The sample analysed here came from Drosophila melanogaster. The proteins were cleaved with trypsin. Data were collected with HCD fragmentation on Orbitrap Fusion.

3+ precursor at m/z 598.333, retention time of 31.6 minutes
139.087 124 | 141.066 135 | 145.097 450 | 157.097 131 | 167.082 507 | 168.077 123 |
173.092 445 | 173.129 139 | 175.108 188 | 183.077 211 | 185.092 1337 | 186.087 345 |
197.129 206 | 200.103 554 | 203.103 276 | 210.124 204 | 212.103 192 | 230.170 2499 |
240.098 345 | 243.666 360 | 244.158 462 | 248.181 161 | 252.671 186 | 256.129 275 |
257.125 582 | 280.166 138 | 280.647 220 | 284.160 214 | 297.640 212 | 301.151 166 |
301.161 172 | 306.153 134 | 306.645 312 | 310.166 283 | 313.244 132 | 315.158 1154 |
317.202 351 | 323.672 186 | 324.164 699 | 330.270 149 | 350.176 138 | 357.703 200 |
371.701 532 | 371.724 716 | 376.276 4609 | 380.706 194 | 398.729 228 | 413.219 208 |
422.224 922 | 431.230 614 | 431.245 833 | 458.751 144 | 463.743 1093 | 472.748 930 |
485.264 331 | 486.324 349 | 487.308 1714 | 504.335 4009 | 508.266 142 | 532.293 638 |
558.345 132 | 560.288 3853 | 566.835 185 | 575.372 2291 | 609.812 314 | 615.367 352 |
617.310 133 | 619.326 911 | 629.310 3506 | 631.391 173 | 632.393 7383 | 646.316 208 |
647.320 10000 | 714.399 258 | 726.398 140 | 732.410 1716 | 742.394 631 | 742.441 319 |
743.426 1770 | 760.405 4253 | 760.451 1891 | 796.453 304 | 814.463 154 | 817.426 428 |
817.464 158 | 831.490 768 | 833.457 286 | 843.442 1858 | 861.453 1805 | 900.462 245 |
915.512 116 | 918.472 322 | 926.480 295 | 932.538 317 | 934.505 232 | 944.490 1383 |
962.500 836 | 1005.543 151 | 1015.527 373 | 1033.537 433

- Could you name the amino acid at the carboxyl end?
  Lysine (K)

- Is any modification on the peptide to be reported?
  Yes, as follows: a TMT 6/10/11-plex tag on the N-terminus and a TMT 6/10/11-plex tag on K13.

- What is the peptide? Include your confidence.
  [+229.1629]-SNESITTAQGAQK[+229.1629] - 99%

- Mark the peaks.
  647.320 -> b4 | 632.393 -> y4 | 376.276 -> y1 | 760.405 -> b5 | 504.335 -> y2 | 560.288 -> b3 | 629.310 -> b4-18 | 230.170 -> tag ion | 575.372 -> y3 | 760.451 -> y5 | 843.442 -> b6-18 | 861.453 -> b6 | 743.426 -> y5-17 | 732.410 -> a5 | 487.308 -> y2-17 | 944.490 -> b7-18 | 185.092 -> internal TT-18 | 619.326 -> a4 | 962.500 -> b7 | 431.245 -> b2 | 831.490 -> y6 | 532.293 -> a3 | 742.394 -> b5-18 | 257.125 -> internal AQG | 200.103 -> internal AQ | 244.158 -> y2-17^2+ | 145.097 -> internal TA-28 | 173.092 -> internal TA | 1033.537 -> b8 | 1015.527 -> b8-18 | 615.367 -> y4-17 | 317.202 -> b1 | 486.324 -> y2-18 | 186.087 -> internal QG | 932.538 -> y7 | 833.457 -> a6 | 203.103 -> internal TT | 934.505 -> a7 | 175.108 -> internal TT-28 | 252.671 -> y2^2+ | 301.151 -> internal TAQ | 814.463 -> y6-17 | 1005.543 -> a8 | 558.345 -> y3-17 | 915.512 -> y7-17

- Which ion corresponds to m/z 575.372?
  The ion y3 accounts for m/z 575.372: the last 3 residues (AQK), charge 1+.

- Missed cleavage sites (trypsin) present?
  Count: 0.

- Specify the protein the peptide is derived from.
  Ubiquitin carboxyl-terminal hydrolase 7 (Usp7, Q9VYQ8), residues 988 to 1000.

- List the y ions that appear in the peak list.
  y1, y2, y3, y4, y5, y6 and y7.